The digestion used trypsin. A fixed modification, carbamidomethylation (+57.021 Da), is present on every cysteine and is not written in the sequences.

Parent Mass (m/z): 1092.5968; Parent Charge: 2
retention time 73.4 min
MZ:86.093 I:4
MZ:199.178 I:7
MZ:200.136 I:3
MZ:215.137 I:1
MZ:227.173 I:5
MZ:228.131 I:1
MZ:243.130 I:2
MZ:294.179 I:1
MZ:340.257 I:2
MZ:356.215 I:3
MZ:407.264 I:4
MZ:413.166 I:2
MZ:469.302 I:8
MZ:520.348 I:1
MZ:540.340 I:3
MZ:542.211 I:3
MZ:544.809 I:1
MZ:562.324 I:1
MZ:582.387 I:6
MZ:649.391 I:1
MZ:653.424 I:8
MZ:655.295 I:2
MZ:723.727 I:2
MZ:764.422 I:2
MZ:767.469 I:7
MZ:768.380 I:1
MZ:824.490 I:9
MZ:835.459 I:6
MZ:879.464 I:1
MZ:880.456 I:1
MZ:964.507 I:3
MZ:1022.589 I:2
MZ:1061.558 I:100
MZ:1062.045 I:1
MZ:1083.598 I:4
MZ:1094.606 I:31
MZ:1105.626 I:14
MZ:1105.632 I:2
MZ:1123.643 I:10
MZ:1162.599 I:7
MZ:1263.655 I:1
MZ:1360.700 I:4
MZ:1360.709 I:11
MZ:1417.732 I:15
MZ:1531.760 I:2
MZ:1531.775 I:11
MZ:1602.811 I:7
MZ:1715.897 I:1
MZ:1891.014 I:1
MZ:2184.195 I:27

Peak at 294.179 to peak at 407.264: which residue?
The match is leucine or isoleucine (L/I): gap 113.085, residue mass 113.084.

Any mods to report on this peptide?
Negative.

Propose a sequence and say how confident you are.
IILELANGPTTPEADEILFK - 0.99

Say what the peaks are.
294.179 y2+, 407.264 y3+, 520.348 y4+, 649.391 y5+, 764.422 y6+, 835.459 y7+, 964.507 y8+, 1061.558 y9+, 1162.599 y10+, 1263.655 y11+, 1360.700 y12+, 1417.732 y13+, 1531.760 y14+, 1602.811 y15+, 1715.897 y16+, 227.173 b2+, 340.257 b3+, 469.302 b4+, 582.387 b5+, 653.424 b6+, 767.469 b7+, 824.490 b8+, 1022.589 b10+, 1123.643 b11+, 1891.014 b18+, 1105.626 b11-H2O+, 199.178 a2+, 1083.598 p-H2O++, 2184.195 p+, 413.166 internal PEAD, 542.211 internal PEADE, 655.295 internal PEADEI

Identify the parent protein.
Glutamate dehydrogenase (CPM_1207, A0A1N5V2F4), residues 312 to 331.